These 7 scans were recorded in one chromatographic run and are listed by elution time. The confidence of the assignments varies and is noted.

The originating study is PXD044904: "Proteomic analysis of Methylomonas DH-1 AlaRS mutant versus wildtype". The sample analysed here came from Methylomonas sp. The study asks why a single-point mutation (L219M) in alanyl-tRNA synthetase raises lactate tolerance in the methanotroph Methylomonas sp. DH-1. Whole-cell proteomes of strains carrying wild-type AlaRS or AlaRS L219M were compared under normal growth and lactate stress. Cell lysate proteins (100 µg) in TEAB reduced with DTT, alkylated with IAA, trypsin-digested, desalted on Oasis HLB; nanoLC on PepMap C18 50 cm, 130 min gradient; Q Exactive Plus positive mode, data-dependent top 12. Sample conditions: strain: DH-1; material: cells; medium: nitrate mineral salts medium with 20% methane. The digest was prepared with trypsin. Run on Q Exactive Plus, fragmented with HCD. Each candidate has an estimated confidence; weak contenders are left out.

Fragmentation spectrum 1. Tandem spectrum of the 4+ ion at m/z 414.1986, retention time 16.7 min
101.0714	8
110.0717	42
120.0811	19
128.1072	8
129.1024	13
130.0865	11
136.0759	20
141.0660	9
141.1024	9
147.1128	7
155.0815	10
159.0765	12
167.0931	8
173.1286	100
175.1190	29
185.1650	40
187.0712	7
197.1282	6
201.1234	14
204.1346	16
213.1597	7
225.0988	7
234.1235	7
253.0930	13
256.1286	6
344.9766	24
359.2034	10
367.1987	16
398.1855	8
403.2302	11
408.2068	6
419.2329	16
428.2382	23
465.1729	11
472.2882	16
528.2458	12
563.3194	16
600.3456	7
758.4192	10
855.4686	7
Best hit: TVTNTFYGSTTNYGK (prob. 75%)
What each peak is:
101.0714	8	unassigned
110.0717	42	unassigned
120.0811	19	imm(F)
128.1072	8	unassigned
129.1024	13	y1-H2O
130.0865	11	y1-NH3
136.0759	20	imm(Y)
141.0660	9	unassigned
141.1024	9	unassigned
147.1128	7	y1
155.0815	10	unassigned
159.0765	12	unassigned
167.0931	8	unassigned
173.1286	100	a2
175.1190	29	unassigned
185.1650	40	unassigned
187.0712	7	unassigned
197.1282	6	unassigned
201.1234	14	b2
204.1346	16	y2
213.1597	7	unassigned
225.0988	7	unassigned
234.1235	7	unassigned
253.0930	13	unassigned
256.1286	6	unassigned
344.9766	24	unassigned
359.2034	10	unassigned
367.1987	16	y3
398.1855	8	unassigned
403.2302	11	unassigned
408.2068	6	unassigned
419.2329	16	unassigned
428.2382	23	unassigned
465.1729	11	unassigned
472.2882	16	unassigned
528.2458	12	unassigned
563.3194	16	unassigned
600.3456	7	unassigned
758.4192	10	unassigned
855.4686	7	unassigned

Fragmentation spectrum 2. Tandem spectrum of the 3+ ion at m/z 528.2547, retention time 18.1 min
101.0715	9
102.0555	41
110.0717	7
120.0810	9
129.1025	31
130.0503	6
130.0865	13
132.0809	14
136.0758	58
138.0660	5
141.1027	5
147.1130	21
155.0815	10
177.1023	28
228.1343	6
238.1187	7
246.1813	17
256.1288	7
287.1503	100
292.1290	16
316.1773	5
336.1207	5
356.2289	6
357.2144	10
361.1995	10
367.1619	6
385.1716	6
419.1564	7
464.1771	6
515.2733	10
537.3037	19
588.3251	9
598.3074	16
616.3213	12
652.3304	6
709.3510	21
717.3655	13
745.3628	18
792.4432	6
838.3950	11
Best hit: [Carbamidomethyl]-FRPGTEEGDYQVK (prob. 70%)
What each peak is:
101.0715	9	imm(Q)
102.0555	41	imm(E)
110.0717	7	unassigned
120.0810	9	imm(F)
129.1025	31	y1-H2O
130.0503	6	unassigned
130.0865	13	y1-NH3
132.0809	14	unassigned
136.0758	58	imm(Y)
138.0660	5	unassigned
141.1027	5	unassigned
147.1130	21	y1
155.0815	10	internal PG
177.1023	28	a1
228.1343	6	internal QV
238.1187	7	internal PGT-H2O
246.1813	17	y2
256.1288	7	internal PGT
287.1503	100	unassigned
292.1290	16	internal YQ
316.1773	5	unassigned
336.1207	5	internal GDY
356.2289	6	y3-H2O
357.2144	10	y3-NH3
361.1995	10	b2
367.1619	6	unassigned
385.1716	6	internal PGTE
419.1564	7	unassigned
464.1771	6	internal GDYQ
515.2733	10	b4
537.3037	19	y4
588.3251	9	a5
598.3074	16	b5-H2O
616.3213	12	b5
652.3304	6	y5
709.3510	21	y6
717.3655	13	a6
745.3628	18	b6
792.4432	6	unassigned
838.3950	11	y7

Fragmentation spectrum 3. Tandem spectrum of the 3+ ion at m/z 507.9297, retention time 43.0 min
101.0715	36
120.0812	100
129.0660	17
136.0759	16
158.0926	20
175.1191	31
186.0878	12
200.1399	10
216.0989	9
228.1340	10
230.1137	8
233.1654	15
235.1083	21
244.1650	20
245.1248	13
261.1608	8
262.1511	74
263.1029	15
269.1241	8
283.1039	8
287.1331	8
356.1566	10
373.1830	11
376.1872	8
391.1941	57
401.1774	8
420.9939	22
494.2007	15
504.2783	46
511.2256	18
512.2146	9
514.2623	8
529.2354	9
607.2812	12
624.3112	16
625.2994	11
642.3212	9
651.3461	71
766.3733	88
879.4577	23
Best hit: GATGQNLLDFLESR picked at isotope +1 (prob. 99%)
Molecular formula: C65H105N19O23 | Explained intensity: 87% | Bonds covered: 11 of 13 | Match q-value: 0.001 | Stretches of unproven order: G1-A2, Q5-N6
What each peak is:
101.0715	36	a2
120.0812	100	imm(F)
129.0660	17	b2
136.0759	16	unassigned
158.0926	20	y1-NH3
175.1191	31	y1
186.0878	12	internal GQ
200.1399	10	internal NL-CO
216.0989	9	unassigned
228.1340	10	internal NL
230.1137	8	b3
233.1654	15	internal FL-CO
235.1083	21	internal DF-CO
244.1650	20	unassigned
245.1248	13	y2-NH3
261.1608	8	internal FL
262.1511	74	y2
263.1029	15	internal DF
269.1241	8	b4-H2O
283.1039	8	unassigned
287.1331	8	b4
356.1566	10	unassigned
373.1830	11	y3-H2O
376.1872	8	internal LDF
391.1941	57	y3
401.1774	8	internal TGQN
420.9939	22	unassigned
494.2007	15	unassigned
504.2783	46	y4
511.2256	18	b6-H2O
512.2146	9	b6-NH3
514.2623	8	unassigned
529.2354	9	b6
607.2812	12	unassigned
624.3112	16	b7-H2O
625.2994	11	b7-NH3
642.3212	9	b7
651.3461	71	y5
766.3733	88	y6
879.4577	23	y7

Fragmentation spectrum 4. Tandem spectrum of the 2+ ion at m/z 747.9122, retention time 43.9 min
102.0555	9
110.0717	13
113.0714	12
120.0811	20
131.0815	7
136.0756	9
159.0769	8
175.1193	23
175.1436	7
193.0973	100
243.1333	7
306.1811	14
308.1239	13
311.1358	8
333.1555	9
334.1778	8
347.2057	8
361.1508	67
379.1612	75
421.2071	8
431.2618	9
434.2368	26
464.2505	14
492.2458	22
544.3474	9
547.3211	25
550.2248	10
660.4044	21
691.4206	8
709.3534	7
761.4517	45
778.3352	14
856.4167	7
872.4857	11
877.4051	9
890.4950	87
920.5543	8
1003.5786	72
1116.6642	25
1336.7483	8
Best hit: unidentified

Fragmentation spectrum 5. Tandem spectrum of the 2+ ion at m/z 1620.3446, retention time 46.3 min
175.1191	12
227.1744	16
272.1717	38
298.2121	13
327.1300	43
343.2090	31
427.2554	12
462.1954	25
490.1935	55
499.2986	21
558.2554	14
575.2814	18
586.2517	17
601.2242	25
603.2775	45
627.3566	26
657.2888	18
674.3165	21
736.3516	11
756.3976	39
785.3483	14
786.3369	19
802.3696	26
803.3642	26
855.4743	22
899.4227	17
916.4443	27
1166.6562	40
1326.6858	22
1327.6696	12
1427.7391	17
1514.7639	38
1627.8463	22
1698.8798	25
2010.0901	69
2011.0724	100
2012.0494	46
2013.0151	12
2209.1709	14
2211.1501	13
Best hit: ILAEPDNYIAQPTLALSTC[Carbamidomethyl]PTLVEQGVAPR picked at isotope +2 (prob. 99%)
Molecular formula: C143H233N37O46S | Explained intensity: 64% | Bonds covered: 19 of 29 | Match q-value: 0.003 | Stretches of unproven order: P5-Y8, A10-Q11, P12-L14, P20-L22, G26-V27
What each peak is:
175.1191	12	y1
227.1744	16	b2
272.1717	38	y2
298.2121	13	b3
327.1300	43	internal PDN
343.2090	31	y3
427.2554	12	b4
462.1954	25	unassigned
490.1935	55	internal PDNY
499.2986	21	y5
558.2554	14	unassigned
575.2814	18	unassigned
586.2517	17	unassigned
601.2242	25	unassigned
603.2775	45	internal PDNYI
627.3566	26	y6
657.2888	18	unassigned
674.3165	21	internal PDNYIA
736.3516	11	b7-NH3
756.3976	39	y7
785.3483	14	unassigned
786.3369	19	unassigned
802.3696	26	unassigned
803.3642	26	unassigned
855.4743	22	y8
899.4227	17	b8-NH3
916.4443	27	b8
1166.6562	40	y11
1326.6858	22	y12
1327.6696	12	unassigned
1427.7391	17	y13
1514.7639	38	y14
1627.8463	22	y15
1698.8798	25	y16
2010.0901	69	y19
2011.0724	100	unassigned
2012.0494	46	unassigned
2013.0151	12	unassigned
2209.1709	14	y21
2211.1501	13	unassigned

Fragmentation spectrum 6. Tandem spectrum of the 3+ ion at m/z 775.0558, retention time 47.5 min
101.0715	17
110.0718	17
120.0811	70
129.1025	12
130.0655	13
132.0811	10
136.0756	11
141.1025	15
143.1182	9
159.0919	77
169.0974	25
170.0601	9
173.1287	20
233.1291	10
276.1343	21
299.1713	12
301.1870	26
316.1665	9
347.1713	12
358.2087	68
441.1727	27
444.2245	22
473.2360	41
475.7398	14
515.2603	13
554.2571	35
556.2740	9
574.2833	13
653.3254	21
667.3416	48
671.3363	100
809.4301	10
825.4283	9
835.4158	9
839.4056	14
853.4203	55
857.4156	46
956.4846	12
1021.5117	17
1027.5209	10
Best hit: STHDILWPAFQAVWPTN[Deamidated]GPGK (prob. 99%)
Molecular formula: C109H155N27O30 | Mass error: +1.0 ppm | Explained intensity: 91% | Bonds covered: 14 of 20 | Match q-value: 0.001 | Stretches of unproven order: S1-D4, F10-Q11, P19-K21
What each peak is:
101.0715	17	imm(Q)
110.0718	17	imm(H)
120.0811	70	imm(F)
129.1025	12	y1-H2O
130.0655	13	unassigned
132.0811	10	unassigned
136.0756	11	unassigned
141.1025	15	internal PA-CO
143.1182	9	unassigned
159.0919	77	imm(W)
169.0974	25	internal PA
170.0601	9	unassigned
173.1287	20	unassigned
233.1291	10	unassigned
276.1343	21	internal FQ
299.1713	12	internal QAV
301.1870	26	y3
316.1665	9	internal PAF
347.1713	12	internal AFQ
358.2087	68	y4
441.1727	27	b4
444.2245	22	internal PAFQ
473.2360	41	y5
475.7398	14	b8^2
515.2603	13	internal PAFQA
554.2571	35	b5
556.2740	9	y6-H2O
574.2833	13	y6
653.3254	21	y7-H2O
667.3416	48	b6
671.3363	100	y7
809.4301	10	unassigned
825.4283	9	a7
835.4158	9	b7-H2O
839.4056	14	y8-H2O
853.4203	55	b7
857.4156	46	y8
956.4846	12	y9
1021.5117	17	b9
1027.5209	10	y10

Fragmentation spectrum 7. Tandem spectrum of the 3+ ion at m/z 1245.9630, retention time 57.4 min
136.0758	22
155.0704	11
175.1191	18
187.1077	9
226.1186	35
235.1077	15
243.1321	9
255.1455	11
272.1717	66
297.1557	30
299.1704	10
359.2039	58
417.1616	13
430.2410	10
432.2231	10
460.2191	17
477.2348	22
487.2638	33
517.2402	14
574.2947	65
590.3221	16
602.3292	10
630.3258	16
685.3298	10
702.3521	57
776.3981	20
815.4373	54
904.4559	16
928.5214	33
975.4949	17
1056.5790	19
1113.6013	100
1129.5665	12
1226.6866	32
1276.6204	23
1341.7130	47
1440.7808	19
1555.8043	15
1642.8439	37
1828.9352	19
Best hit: YALELWQATAEPQAYGISVSDVDIGQLLQSGASPR picked at isotope +2 (prob. 98%)
Molecular formula: C166H257N43O55 | Explained intensity: 97% | Bonds covered: 24 of 34 | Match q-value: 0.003 | Stretches of unproven order: Y1-A2, L3-E4, T9-E11, P12-I17, S18-V19
What each peak is:
136.0758	22	imm(Y)
155.0704	11	unassigned
175.1191	18	y1
187.1077	9	internal SV
226.1186	35	internal PQ
235.1077	15	b2
243.1321	9	internal LE
255.1455	11	y2-NH3
272.1717	66	y2
297.1557	30	internal PQA
299.1704	10	internal IGQ
359.2039	58	y3
417.1616	13	internal SDVD
430.2410	10	y4
432.2231	10	unassigned
460.2191	17	internal PQAY
477.2348	22	b4
487.2638	33	y5
517.2402	14	internal PQAYG
574.2947	65	y6
590.3221	16	b5
602.3292	10	unassigned
630.3258	16	internal PQAYGI
685.3298	10	y7-NH3
702.3521	57	y7
776.3981	20	b6
815.4373	54	y8
904.4559	16	b7
928.5214	33	y9
975.4949	17	b8
1056.5790	19	y10
1113.6013	100	y11
1129.5665	12	b10-H2O
1226.6866	32	y12
1276.6204	23	b11
1341.7130	47	y13
1440.7808	19	y14
1555.8043	15	y15
1642.8439	37	y16
1828.9352	19	y18